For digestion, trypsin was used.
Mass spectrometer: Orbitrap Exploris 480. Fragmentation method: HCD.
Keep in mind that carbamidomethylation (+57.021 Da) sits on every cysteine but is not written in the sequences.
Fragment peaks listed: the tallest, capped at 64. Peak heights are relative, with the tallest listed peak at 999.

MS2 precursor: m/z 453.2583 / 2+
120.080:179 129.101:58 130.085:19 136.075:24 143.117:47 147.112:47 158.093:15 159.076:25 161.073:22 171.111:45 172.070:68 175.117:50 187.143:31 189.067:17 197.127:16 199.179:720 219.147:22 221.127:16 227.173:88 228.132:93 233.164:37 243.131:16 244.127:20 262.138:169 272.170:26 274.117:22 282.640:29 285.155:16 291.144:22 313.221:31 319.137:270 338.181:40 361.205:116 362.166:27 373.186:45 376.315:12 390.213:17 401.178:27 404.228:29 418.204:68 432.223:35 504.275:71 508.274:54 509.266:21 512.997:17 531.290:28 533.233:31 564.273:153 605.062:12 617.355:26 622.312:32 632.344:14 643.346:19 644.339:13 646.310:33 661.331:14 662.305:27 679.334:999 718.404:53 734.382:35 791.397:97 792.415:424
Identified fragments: y1 +K 147.112, y2 +D 262.138, y3 +V 361.205, y4 +F 508.274, y5 +N 622.312, y6 +G 679.334, y7 +I 792.415, b2 +II 227.173, y1-H2O 129.101, y1-NH3 130.085, y2-H2O 244.127, y6-H2O 661.331, y6-NH3 662.305, a2 199.179, internal-IG-CO 143.117, internal-IG 171.111, internal-GN 172.070, internal-IGN 285.155, internal-GNF 319.137, internal-FVD 362.166, internal-GNFV 418.204, internal-IGNF 432.223, Imm-F 120.080
Peptide call: IIGNFVDK, 99%
PTMs: none
Precursor error: +0.3 ppm
Share of listed intensity explained: 73%
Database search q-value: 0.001
Measured neutral mass: 904.502 Da